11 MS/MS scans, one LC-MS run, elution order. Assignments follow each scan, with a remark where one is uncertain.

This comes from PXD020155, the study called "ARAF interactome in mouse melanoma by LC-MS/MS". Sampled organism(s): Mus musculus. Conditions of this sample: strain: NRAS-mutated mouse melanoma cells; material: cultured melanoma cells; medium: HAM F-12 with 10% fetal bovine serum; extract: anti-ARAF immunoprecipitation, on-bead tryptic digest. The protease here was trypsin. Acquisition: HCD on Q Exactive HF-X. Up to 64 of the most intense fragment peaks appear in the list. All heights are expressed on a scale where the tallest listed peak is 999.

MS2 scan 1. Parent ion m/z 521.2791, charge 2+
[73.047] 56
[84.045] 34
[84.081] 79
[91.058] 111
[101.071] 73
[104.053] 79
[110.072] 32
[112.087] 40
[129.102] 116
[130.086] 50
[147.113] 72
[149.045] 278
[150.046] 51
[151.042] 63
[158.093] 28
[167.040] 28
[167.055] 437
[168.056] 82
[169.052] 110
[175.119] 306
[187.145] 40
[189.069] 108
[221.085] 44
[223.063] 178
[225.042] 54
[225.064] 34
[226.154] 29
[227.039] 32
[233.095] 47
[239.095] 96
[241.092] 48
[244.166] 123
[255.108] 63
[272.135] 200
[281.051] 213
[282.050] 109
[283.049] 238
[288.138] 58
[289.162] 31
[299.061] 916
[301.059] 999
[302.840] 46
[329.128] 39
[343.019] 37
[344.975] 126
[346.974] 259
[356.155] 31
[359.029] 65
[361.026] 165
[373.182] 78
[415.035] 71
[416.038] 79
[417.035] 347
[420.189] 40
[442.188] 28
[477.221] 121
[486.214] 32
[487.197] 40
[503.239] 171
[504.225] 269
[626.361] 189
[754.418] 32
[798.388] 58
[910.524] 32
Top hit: MGVQPREPK (highly likely, 90%)
Modifications: none
Molecular formula: C44H76N14O13S
Calculated monoisotopic mass: 1040.5437 Da
Species: Mus musculus
Observed mass: 1040.544 Da
Peak assignments:
84.045  imm. E-H2O
84.081  imm. K-NH3
101.071  imm. Q
104.053  imm. M
112.087  imm. R-NH3
129.102  y1-H2O+
130.086  y1-NH3+
147.113  y1+
189.069  b2+
226.154  y2-H2O+
244.166  y2+
288.138  b3+
626.361  y5+
754.418  y6+
798.388  b7+

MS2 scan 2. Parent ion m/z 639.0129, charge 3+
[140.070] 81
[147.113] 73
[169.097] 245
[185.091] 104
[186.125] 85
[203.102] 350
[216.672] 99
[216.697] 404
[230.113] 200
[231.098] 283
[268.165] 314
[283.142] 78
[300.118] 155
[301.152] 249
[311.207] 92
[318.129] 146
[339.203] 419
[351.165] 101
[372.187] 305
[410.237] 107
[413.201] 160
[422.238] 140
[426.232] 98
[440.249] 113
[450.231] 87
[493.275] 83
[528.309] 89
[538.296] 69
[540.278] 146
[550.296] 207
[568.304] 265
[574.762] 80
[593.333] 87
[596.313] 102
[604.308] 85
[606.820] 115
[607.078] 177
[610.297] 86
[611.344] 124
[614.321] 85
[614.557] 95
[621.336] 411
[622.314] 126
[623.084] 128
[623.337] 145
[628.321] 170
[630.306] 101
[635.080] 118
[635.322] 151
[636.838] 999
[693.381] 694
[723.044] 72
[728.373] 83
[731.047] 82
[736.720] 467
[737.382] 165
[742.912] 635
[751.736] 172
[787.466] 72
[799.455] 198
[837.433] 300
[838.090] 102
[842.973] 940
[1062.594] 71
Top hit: TESLVIPSTRSESKPAGR (highly likely, 90%)
Modifications: none
Molecular formula: C80H139N25O29
Calculated monoisotopic mass: 1914.0171 Da
Species: Mus musculus
Observed mass: 1914.017 Da
Peak assignments:
203.102  a2+
231.098  b2+
300.118  b3-H2O+
318.129  b3+
413.201  b4-H2O+
628.321  y12-NH3++
636.838  y12++
693.381  y13++
742.912  y14++
799.455  y15++
842.973  y16++

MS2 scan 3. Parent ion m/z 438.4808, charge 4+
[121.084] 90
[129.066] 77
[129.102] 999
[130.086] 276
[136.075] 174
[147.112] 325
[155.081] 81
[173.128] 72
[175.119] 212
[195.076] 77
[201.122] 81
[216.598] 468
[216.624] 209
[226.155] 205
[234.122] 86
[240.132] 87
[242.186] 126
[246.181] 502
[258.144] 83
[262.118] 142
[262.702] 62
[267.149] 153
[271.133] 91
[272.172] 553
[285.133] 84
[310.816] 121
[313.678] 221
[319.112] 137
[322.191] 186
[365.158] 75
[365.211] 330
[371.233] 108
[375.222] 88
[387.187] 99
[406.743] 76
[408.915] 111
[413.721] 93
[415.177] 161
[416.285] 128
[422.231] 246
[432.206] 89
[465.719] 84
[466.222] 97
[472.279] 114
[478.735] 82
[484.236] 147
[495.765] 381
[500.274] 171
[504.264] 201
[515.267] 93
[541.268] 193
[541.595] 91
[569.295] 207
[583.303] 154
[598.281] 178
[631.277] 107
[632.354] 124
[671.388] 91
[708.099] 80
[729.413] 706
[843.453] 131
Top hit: LKEENFFNPKEEVK (almost certain, 99%)
Modifications: none
Molecular formula: C80H123N19O25
Calculated monoisotopic mass: 1749.8938 Da
Species: Mus musculus
Observed mass: 1749.894 Da
Peak assignments:
129.102  y1-H2O+
130.086  y1-NH3+
147.112  y1+
242.186  b2+
246.181  y2+
365.211  y6++
371.233  b3+
375.222  y3+
387.187  KEE internal
413.721  y7-NH3++
422.231  y7++
484.236  PKEE internal
495.765  y8++
500.274  b4+
504.264  y4+
569.295  y9++
583.303  PKEEV internal
632.354  y5+
729.413  y6+
843.453  y7+

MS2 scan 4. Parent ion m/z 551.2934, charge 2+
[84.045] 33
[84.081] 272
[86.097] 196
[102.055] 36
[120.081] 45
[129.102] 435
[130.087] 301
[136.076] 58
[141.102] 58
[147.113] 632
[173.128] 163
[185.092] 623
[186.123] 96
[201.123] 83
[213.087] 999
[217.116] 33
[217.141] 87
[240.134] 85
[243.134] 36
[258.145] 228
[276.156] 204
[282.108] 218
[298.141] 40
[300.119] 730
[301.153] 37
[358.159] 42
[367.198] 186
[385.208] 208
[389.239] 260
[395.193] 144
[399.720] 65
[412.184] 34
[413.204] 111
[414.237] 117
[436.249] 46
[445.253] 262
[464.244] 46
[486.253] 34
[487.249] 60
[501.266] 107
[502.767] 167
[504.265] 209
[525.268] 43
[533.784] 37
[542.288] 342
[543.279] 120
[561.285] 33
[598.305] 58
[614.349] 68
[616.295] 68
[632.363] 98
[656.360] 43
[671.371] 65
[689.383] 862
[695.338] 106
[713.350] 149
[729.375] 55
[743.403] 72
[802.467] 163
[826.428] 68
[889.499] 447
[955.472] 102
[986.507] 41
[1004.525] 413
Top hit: KFREQHEK (highly likely, 95%)
Modifications: none
Molecular formula: C48H76N16O14
Calculated monoisotopic mass: 1100.5727 Da
Species: Mus musculus
Observed mass: 1100.572 Da
Peak assignments:
84.045  imm. E-H2O
84.081  imm. K-NH3
102.055  imm. E
120.081  imm. F
129.102  y1-H2O+
130.087  y1-NH3+
147.113  y1+
258.145  y2-H2O+
276.156  y2+
487.249  y7++
542.288  p-H2O++
671.371  b5-H2O+
689.383  b5+
826.428  b6+
955.472  b7+

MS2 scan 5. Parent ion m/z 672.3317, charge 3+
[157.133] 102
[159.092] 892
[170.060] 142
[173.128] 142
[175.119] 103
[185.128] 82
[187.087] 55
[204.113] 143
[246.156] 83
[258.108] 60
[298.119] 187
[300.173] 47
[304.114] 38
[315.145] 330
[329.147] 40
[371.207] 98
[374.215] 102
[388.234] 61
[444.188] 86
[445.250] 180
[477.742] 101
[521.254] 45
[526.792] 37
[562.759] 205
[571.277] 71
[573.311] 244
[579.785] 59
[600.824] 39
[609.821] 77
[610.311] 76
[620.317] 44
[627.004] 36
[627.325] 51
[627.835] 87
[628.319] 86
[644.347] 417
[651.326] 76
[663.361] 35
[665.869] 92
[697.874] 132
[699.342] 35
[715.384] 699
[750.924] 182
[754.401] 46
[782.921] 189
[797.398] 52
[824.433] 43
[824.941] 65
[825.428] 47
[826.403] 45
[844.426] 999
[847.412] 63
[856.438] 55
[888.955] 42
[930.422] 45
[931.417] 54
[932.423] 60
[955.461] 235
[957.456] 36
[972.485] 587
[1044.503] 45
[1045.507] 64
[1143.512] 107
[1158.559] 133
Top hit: SSEM(+15.99)GIENVILGM(+15.99)PHRGR (highly likely, 90%)
Modifications: oxidation on M4 and oxidation on M13
Molecular formula: C82H139N27O28S2
Calculated monoisotopic mass: 2013.9724 Da
Species: Mus musculus
Observed mass: 2013.973 Da
Peak assignments:
175.119  y1+
304.114  b3+
388.234  y3+
526.792  y9++
665.869  y12-CH4SO++
697.874  y12++
750.924  y14-CH4SO++
754.401  y13++
782.921  y14++
826.403  y7+
856.438  y15++
955.461  y17-H2O++

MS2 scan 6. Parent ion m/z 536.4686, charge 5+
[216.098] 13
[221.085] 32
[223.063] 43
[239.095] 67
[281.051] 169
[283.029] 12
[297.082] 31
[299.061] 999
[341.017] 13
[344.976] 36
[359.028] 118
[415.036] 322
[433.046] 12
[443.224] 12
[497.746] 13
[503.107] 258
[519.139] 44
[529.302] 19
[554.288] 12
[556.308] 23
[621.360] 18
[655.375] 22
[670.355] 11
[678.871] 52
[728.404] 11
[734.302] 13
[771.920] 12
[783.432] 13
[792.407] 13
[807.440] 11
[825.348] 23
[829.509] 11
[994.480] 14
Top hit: KENALVQMADGSQAQLAMSHLNGHK (highly likely, 90%)
Modifications: none
Molecular formula: C111H184N36O37S2
Calculated monoisotopic mass: 2677.3065 Da
Species: Mus musculus
Observed mass: 2677.307 Da
Peak assignments:
443.224  b4+
497.746  y9++
554.288  y10++
556.308  b5+
655.375  b6+
783.432  b7+
792.407  y7+
994.480  y9+

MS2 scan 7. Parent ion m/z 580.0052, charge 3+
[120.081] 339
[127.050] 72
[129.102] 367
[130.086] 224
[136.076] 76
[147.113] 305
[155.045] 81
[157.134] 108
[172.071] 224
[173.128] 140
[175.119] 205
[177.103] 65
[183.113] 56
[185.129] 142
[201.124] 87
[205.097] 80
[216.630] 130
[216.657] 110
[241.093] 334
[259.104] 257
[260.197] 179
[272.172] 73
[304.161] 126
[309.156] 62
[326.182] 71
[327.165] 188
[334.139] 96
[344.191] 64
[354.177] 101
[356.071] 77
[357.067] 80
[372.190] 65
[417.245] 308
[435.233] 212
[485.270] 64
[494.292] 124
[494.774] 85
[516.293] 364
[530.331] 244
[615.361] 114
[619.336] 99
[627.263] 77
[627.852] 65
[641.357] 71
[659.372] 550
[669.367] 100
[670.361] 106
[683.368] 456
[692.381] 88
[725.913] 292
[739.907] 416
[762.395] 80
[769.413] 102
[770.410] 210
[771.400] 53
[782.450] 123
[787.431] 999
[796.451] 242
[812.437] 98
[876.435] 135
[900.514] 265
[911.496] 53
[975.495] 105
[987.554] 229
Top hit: FVLRISRDSYQLLK (highly likely, 90%)
Modifications: none
Molecular formula: C80H132N22O21
Calculated monoisotopic mass: 1736.9937 Da
Species: Mus musculus
Observed mass: 1736.994 Da
Peak assignments:
120.081  imm. F
129.102  y1-H2O+
130.086  y1-NH3+
136.076  imm. Y
147.113  y1+
260.197  y2+
494.292  b8++
619.336  b10++
683.368  b11++
739.907  b12++
796.451  b13++

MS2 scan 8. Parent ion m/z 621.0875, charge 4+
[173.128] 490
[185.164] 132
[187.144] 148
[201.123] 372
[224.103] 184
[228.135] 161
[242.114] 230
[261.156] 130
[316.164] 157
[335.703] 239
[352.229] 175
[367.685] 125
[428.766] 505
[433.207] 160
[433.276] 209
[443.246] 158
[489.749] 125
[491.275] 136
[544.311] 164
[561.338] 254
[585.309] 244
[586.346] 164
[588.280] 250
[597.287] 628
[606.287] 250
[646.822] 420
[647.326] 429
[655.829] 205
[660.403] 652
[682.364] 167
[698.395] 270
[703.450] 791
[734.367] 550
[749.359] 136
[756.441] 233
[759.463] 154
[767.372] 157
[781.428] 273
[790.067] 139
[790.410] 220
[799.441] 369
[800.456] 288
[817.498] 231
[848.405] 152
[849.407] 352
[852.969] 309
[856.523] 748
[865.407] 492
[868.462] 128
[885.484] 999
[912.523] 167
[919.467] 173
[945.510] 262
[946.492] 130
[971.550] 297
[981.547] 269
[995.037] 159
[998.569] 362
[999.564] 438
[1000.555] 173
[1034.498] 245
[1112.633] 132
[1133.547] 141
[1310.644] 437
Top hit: (+42.01)-SEPHRVQFTSVPGSLNPAFLKK (about even, 60%); else other (about even, 40%)
Observed mass: 2480.321 Da
Peak assignments:
224.103  PGS-H2O internal
242.114  PGS internal
316.164  PAF internal
352.229  y6++
586.346  y11++
597.287  b10-H2O++
646.822  b11-H2O++
647.326  b11-H2O++ isotope
655.829  b11++
703.450  y6+
767.372  b14-H2O++
817.498  y7+
1310.644  b11+
Another precursor seems to contribute: VTNRNITLSLVANPSHLEAVDPVVQGKTK [z=5] - b2+ 201.123, y4+ 433.276, y5+ 561.338, b5+ 585.309, y6+ 660.403, b6+ 698.395, b7+ 799.441, y8+ 856.523, b8+ 912.523, y9+ 971.550, b9+ 999.564

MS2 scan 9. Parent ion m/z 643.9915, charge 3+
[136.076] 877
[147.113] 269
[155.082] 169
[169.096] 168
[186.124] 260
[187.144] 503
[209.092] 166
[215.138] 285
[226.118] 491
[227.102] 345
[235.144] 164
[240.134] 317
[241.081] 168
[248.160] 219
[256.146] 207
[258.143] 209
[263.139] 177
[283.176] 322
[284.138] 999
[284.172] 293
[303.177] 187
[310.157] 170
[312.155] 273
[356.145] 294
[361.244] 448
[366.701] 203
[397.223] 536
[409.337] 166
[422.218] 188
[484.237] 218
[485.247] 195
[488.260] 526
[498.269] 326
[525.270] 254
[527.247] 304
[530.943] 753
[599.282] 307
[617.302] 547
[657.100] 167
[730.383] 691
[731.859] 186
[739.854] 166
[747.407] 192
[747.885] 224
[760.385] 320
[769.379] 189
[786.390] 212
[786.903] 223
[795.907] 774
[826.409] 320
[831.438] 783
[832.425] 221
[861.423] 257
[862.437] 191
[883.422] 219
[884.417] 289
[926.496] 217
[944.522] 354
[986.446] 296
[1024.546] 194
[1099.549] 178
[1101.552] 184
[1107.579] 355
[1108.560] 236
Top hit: (-17.03)-QEVPEEKYLTLEGFHK (almost certain, 99%)
Modifications: cyclisation to pyroglutamate on the N-terminus
Molecular formula: C89H132N20O28
Calculated monoisotopic mass: 1928.9520 Da
Species: Mus musculus
Observed mass: 1928.953 Da
Peak assignments:
136.076  imm. Y
147.113  y1+
241.081  b2+
284.172  y2+
312.155  a3+
356.145  PEE internal
484.237  PEEK internal
488.260  y4+
530.943  y13+++
599.282  y5-H2O+
617.302  y5+
730.383  y6+
760.385  PEEKYL internal
786.903  y13-H2O++
795.907  y13++
831.438  y7+
883.422  b15-H2O++
926.496  y8-H2O+
944.522  y8+
986.446  b8+
1099.549  b9+
1107.579  y9+

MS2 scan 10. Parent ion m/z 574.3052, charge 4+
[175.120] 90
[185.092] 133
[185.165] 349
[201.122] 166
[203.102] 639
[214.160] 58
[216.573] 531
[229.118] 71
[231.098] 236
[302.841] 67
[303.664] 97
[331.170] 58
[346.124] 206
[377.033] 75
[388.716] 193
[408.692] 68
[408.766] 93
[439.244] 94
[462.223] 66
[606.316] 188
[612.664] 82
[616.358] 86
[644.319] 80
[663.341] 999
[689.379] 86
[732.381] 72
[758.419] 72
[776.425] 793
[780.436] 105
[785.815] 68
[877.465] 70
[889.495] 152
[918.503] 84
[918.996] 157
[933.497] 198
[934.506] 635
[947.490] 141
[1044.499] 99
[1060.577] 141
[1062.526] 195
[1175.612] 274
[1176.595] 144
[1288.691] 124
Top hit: TEDLFENRLSSLIIGSSKER (highly likely, 90%)
Modifications: none
Molecular formula: C98H164N28O35
Calculated monoisotopic mass: 2293.1914 Da
Species: Mus musculus
Observed mass: 2293.192 Da
Peak assignments:
175.120  y1+
201.122  LS internal
203.102  a2+
229.118  DL internal
231.098  b2+
303.664  y5++
346.124  b3+
388.716  y7++
606.316  y5+
612.664  y16+++
663.341  y6+
758.419  y7-H2O+
776.425  y7+
918.503  y16++

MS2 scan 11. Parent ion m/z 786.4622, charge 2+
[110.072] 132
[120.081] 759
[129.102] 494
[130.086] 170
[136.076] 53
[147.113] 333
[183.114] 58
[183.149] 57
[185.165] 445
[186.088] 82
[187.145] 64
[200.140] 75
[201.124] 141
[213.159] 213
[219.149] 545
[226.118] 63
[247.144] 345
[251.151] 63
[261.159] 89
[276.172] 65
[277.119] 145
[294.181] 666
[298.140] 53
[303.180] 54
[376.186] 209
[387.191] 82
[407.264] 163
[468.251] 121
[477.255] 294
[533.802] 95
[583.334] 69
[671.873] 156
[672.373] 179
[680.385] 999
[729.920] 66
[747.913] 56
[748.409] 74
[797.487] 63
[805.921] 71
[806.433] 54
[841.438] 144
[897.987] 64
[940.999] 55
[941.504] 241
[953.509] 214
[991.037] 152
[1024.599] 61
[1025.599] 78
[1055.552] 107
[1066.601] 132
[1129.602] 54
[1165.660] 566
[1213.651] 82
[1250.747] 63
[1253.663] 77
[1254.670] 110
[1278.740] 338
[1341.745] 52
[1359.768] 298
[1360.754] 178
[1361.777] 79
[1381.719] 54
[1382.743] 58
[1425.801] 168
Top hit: LVPGAREVLTEIFK (highly likely, 90%)
Modifications: none
Molecular formula: C73H122N18O20
Calculated monoisotopic mass: 1570.9083 Da
Species: Mus musculus
Observed mass: 1570.910 Da
Peak assignments:
120.081  imm. F
129.102  y1-H2O+
130.086  y1-NH3+
147.113  y1+
185.165  a2+
213.159  b2+
226.118  PGA internal
261.159  IF internal
276.172  y2-H2O+
294.181  y2+
407.264  y3+
583.334  b11++
671.873  y12-NH3++
672.373  y12-NH3++ isotope
680.385  y12++
729.920  y13++
1165.660  b11+
1250.747  a12+
1278.740  b12+
1341.745  y12-H2O+
1359.768  y12+
1425.801  b13+